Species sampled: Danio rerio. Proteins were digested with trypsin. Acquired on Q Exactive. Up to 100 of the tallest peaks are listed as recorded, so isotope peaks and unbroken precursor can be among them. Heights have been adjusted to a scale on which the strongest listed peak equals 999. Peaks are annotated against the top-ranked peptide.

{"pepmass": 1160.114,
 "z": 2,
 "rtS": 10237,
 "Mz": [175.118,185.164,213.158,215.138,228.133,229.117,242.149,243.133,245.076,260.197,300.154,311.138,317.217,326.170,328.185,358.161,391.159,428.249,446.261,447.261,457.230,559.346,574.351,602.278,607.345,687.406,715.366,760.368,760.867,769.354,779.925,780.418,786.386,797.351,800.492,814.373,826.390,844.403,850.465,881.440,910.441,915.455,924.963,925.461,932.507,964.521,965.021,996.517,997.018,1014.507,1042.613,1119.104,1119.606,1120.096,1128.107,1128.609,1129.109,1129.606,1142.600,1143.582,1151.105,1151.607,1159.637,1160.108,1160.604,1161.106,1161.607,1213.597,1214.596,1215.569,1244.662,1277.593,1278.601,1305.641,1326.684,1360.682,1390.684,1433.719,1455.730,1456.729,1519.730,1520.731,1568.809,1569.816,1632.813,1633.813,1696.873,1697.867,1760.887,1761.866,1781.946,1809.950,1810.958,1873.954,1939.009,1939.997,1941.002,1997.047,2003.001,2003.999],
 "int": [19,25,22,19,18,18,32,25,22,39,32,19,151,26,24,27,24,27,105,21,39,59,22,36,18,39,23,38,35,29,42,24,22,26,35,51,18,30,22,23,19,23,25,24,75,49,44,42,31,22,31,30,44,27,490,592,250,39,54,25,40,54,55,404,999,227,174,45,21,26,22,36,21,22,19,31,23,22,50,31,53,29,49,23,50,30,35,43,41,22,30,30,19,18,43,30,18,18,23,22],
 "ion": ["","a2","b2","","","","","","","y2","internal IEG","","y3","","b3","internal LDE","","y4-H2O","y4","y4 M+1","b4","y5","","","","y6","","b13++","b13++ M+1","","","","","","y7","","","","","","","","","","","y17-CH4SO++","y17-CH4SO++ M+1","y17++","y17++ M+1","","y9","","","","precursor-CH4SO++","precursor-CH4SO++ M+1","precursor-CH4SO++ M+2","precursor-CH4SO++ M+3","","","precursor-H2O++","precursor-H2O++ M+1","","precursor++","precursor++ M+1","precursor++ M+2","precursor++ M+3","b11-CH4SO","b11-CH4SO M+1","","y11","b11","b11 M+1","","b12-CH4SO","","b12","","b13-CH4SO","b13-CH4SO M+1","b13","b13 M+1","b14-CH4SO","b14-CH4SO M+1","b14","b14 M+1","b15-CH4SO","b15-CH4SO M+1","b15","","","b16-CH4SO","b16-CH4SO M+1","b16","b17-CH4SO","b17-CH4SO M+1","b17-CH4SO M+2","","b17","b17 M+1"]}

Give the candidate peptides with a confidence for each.
VLDELTM(ox)TRSDLELQIEGLK (99%)

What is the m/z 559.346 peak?
The m/z 559.346 peak is y5, meaning the last 5 residues (IEGLK), charge 1+.

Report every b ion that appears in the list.
b2, b3, b4, b11, b12, b13, b14, b15, b16 and b17.